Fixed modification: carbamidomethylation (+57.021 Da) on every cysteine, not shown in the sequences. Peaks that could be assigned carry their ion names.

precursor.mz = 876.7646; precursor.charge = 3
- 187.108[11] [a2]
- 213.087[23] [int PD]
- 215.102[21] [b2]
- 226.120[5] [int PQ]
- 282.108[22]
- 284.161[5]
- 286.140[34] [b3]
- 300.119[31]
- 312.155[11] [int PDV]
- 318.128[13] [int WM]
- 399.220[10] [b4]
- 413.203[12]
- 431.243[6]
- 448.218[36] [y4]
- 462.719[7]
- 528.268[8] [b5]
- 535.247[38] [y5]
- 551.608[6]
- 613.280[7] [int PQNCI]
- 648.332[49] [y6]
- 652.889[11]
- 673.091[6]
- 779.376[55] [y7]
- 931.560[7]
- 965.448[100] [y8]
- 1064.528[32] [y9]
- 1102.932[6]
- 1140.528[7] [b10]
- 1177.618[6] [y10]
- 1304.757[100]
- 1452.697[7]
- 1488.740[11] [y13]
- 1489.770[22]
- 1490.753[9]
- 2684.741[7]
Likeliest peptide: DVAIEPQNCIPDVIVWMISGSER - very strong
Molecular formula: C114H182N30O37S2
Monoisotopic mass: 2627.2724 Da
Precursor mass error: -0.1 ppm
Matched intensity: 64%
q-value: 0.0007
Neutral mass: 2627.272 Da

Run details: Derived from Nematostella vectensis. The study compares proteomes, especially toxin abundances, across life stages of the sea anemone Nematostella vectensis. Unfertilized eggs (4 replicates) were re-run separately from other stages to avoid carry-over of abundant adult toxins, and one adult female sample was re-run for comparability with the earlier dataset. Enzyme used for proteolysis: trypsin. Spectra from Q Exactive. The peak lists were processed by MaxQuant, which moves fragments of known charge to their 1+ m/z.